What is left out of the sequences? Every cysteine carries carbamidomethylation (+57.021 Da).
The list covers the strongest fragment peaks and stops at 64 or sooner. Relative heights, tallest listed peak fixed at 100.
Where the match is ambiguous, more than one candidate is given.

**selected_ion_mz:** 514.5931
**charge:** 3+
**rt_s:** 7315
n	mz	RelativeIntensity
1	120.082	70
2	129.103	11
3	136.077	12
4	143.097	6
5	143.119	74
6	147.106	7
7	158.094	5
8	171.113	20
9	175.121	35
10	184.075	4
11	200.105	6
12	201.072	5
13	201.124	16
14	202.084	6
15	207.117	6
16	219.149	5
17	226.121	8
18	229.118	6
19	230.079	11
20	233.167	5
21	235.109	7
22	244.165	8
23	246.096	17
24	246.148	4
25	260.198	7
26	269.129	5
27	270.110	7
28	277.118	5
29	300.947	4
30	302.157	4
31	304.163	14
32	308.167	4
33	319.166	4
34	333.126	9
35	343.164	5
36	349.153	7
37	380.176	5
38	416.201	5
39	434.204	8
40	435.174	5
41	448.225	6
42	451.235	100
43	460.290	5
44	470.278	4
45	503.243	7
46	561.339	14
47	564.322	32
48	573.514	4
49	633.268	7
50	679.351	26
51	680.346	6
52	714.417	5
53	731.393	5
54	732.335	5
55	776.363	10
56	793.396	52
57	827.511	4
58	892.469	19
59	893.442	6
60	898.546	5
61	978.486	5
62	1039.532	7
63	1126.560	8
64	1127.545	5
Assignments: imm F (120.082); a2 (143.119); y1-NH3 (158.094); b2 (171.113); y1 (175.121); int(NS-H2O) (184.075); int(NS) (202.084); int(SF-CO) (207.117); y3^2+ (226.121); int(ND) (230.079); int(SF) (235.109); int(MN) (246.096); b3 (302.157); y2 (304.163); int(MNS) (333.126); int(NDI) (343.164); int(NSF) (349.153); b4 (416.201); y3-NH3 (434.204); int(NSFV) (448.225); y3 (451.235); y4 (564.322); b6-NH3 (633.268); y5 (679.351); y6-NH3 (776.363); y6 (793.396); y7 (892.469); y8 (1039.532); y9 (1126.560)
Call: GIMNSFVNDIFER
Match probability: 0.99
Also possible: none
PTMs: none | Matched intensity: 73% | Bond coverage: 11 of 12 | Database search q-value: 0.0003

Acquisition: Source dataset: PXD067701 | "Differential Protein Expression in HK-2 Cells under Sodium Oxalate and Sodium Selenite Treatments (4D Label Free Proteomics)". Species sampled: Homo sapiens. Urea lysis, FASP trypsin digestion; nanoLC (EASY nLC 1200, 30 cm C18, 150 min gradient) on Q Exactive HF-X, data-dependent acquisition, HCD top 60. Peptides were produced with trypsin as the protease. Peptide fragmentation: HCD.